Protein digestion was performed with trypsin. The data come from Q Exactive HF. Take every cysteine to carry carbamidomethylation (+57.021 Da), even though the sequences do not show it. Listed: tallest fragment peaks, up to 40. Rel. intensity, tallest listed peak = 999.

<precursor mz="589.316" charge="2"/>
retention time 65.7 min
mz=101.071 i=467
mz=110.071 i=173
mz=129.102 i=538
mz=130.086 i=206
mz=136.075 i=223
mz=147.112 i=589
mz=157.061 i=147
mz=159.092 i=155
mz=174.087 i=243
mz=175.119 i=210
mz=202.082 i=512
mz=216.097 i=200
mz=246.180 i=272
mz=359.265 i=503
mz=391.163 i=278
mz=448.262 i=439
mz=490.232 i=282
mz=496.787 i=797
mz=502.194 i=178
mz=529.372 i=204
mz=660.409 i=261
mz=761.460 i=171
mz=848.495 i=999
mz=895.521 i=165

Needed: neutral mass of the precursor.
(m/z − 1.00728) × 2 = 1176.617 Da.

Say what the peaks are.
101.07 immonium Q; 129.10 y1-H2O; 130.09 y1-NH3; 147.11 y1; 174.09 a2; 202.08 b2; 216.10 SQ internal; 246.18 y2; 359.27 y3; 391.16 STMA internal; 529.37 y5; 660.41 y6; 761.46 y7; 848.50 y8

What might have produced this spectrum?
1. NSQSTMAVIVK (99%)

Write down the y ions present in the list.
y1, y2, y3, y5, y6, y7 and y8.